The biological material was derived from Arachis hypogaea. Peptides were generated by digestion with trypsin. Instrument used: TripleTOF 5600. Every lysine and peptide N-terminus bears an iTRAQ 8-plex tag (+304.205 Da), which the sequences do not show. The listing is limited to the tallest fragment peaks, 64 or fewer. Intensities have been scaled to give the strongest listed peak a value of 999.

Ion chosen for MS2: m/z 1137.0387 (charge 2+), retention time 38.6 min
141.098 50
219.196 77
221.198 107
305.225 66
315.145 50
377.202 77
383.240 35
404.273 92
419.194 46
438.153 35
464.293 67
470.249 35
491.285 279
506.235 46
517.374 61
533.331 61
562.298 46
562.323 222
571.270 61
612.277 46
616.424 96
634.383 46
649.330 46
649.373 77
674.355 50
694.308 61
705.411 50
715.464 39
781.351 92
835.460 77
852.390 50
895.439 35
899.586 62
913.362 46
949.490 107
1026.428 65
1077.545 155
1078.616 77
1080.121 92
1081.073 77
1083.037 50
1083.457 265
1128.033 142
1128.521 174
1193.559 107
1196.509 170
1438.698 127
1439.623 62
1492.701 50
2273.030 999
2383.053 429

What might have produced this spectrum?
1. WASWNQLGNMSSTEAMR (0.99)

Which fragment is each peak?
  377.202 y(3)
  491.285 b(1)
  506.235 y(4)
  562.323 b(2)
  649.373 b(3)
  694.308 y(6)
  781.351 y(7)
  949.490 b(5)
  1026.428 y(9)
  1077.545 b(6)
  1083.457 y(10)
  1128.033 p-H2O(2+)
  1128.521 p-NH3(2+)

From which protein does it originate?
ACB domain-containing protein (Ahy_A09g044692, A0A445BKI9), residues 75 to 91; it is shared, with other genes numbering 2.

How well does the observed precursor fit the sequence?
The m/z should be 1137.0409 in theory, so the error is -1.9 ppm.

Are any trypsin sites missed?
None were missed.

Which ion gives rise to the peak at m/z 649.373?
Peak at m/z 649.373, assigned b(3): the first 3 residues (WAS), charge 1+.